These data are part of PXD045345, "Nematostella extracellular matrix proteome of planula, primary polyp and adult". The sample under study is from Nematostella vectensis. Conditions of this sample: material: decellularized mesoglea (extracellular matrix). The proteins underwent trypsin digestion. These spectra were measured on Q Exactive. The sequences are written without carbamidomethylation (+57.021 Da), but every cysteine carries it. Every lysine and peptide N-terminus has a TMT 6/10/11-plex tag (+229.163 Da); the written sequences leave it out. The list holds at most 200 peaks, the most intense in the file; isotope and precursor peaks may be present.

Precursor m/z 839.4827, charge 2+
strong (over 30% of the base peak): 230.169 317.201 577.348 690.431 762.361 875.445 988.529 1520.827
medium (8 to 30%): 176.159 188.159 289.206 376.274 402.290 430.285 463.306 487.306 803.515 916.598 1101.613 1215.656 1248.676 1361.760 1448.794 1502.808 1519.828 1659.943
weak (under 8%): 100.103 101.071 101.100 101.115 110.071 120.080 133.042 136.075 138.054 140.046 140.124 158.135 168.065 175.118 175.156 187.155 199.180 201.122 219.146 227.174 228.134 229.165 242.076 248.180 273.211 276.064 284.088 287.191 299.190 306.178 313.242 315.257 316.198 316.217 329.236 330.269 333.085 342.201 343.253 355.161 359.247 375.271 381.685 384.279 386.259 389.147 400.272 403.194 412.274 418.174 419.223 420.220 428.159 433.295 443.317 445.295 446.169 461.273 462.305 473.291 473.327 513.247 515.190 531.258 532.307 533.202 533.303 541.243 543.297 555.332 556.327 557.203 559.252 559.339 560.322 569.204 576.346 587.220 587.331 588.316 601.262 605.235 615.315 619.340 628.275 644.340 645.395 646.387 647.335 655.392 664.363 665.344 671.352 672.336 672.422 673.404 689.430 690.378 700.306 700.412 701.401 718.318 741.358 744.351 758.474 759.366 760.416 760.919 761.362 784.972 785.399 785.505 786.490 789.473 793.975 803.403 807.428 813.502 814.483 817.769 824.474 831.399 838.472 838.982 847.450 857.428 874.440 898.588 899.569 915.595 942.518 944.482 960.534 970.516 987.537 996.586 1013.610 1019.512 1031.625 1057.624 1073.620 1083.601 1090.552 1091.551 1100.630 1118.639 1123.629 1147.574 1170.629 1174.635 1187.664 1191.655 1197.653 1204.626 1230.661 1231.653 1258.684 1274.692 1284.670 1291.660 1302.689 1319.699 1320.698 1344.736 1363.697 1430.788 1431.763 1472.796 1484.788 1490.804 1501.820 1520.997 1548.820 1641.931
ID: SLGCDLILNSK
Match confidence: almost certain
PTMs: only the fixed ones | Theoretical neutral mass: 1676.9537 Da | Cleavages seen: 10 of 10 | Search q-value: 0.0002 | Species: Nematostella vectensis | Observed mass: 1676.951 Da | Residues whose order the peaks leave open: none
Fragment assignments: 133.04 -> Imm-C(cam) | 199.18 -> int(LI-CO) | 227.17 -> int(LI) | 228.13 -> int(LN) | 230.17 -> tag ion | 276.06 -> int(CD) | 289.21 -> a1 | 317.20 -> b1 | 333.09 -> int(GCD) | 342.20 -> int(DLI) | 359.25 -> y1-NH3 | 376.27 -> y1 | 389.15 -> int(CDL) | 402.29 -> a2 | 412.27 -> b2-H2O | 430.29 -> b2 | 445.30 -> y2-H2O | 446.17 -> int(LGCD) | 463.31 -> y2 | 487.31 -> b3 | 559.34 -> y3-H2O | 560.32 -> y3-NH3 | 577.35 -> y3 | 587.33 -> y8-H2O++ | 619.34 -> a4 | 647.34 -> b4 | 672.42 -> y4-H2O | 673.40 -> y4-NH3 | 690.43 -> y4 | 744.35 -> b5-H2O | 762.36 -> b5 | 785.51 -> y5-H2O | 786.49 -> y5-NH3 | 803.52 -> y5 | 847.45 -> a6 | 857.43 -> b6-H2O | 875.45 -> b6 | 898.59 -> y6-H2O | 899.57 -> y6-NH3 | 916.60 -> y6 | 960.53 -> a7 | 970.52 -> b7-H2O | 988.53 -> b7 | 1013.61 -> y7-H2O | 1031.63 -> y7 | 1073.62 -> a8 | 1083.60 -> b8-H2O | 1101.61 -> b8 | 1174.64 -> y8-NH3 | 1187.66 -> a9 | 1191.66 -> y8 | 1197.65 -> b9-H2O | 1215.66 -> b9 | 1230.66 -> y9-H2O | 1231.65 -> y9-NH3 | 1248.68 -> y9 | 1274.69 -> a10 | 1284.67 -> b10-H2O | 1302.69 -> b10 | 1344.74 -> y10-NH3 | 1361.76 -> y10